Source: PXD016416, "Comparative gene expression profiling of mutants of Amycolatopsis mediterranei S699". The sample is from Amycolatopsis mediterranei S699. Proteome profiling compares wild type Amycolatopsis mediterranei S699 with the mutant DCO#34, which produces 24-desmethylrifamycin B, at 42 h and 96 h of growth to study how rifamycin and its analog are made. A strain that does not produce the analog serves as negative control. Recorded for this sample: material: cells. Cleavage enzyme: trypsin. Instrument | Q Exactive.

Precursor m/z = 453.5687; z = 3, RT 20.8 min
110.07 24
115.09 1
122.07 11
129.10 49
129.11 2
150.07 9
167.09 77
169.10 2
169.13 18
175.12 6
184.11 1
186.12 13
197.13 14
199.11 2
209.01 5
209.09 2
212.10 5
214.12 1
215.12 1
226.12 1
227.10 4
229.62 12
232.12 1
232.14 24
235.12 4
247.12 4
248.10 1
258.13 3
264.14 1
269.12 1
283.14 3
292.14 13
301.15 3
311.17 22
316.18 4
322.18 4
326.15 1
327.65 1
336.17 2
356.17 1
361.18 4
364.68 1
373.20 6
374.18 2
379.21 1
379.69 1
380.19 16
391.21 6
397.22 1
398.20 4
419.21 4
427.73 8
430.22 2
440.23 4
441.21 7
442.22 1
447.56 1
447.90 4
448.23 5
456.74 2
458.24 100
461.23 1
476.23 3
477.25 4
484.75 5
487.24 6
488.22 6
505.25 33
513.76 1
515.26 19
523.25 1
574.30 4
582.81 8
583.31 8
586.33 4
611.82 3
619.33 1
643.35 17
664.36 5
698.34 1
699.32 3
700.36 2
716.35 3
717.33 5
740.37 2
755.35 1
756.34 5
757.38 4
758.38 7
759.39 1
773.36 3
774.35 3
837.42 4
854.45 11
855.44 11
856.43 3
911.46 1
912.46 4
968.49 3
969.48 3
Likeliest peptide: H[Carbamidomethyl]PVNPNGKPEGR
Est. probability: 55%
Not ruled out: [Carbamidomethyl]-HPVNPNGKPEGR 35%
Annotation (top candidate): 110.07 -> Imm-H | 129.11 -> Imm-R | 167.09 -> a1 | 169.13 -> internal-PV-CO | 175.12 -> y1 | 184.11 -> internal-NP-CO | 186.12 -> internal-GK | 197.13 -> internal-PV | 199.11 -> internal-PE-CO | 209.09 -> internal-PE-H2O | 212.10 -> internal-NP | 214.12 -> internal-VN | 215.12 -> y2-NH3 | 227.10 -> internal-PE | 229.62 -> y4²⁺ | 232.14 -> y2 | 264.14 -> a2 | 269.12 -> internal-PNG | 292.14 -> b2 | 311.17 -> internal-PVN | 322.18 -> y6²⁺ | 326.15 -> internal-NPN | 361.18 -> y3 | 373.20 -> b3-H2O | 391.21 -> b3 | 397.22 -> internal-PNGK | 419.21 -> y8-NH3²⁺ | 427.73 -> y8²⁺ | 440.23 -> y4-H2O | 441.21 -> y4-NH3 | 447.56 -> p-H2O³⁺ | 447.90 -> p-NH3³⁺ | 448.23 -> p-NH3³⁺ M+1 | 458.24 -> y4 | 476.23 -> y9-NH3²⁺ | 477.25 -> a4 | 484.75 -> y9²⁺ | 487.24 -> b4-H2O | 488.22 -> b4-NH3 | 505.25 -> b4 | 574.30 -> y11-NH3²⁺ | 582.81 -> y11²⁺ | 583.31 -> y11²⁺ M+1 | 586.33 -> y5 | 643.35 -> y6 | 698.34 -> b6-H2O | 699.32 -> b6-NH3 | 716.35 -> b6 | 740.37 -> y7-NH3 | 756.34 -> b7-NH3 | 773.36 -> b7 | 837.42 -> y8-NH3 | 854.45 -> y8 | 968.49 -> y9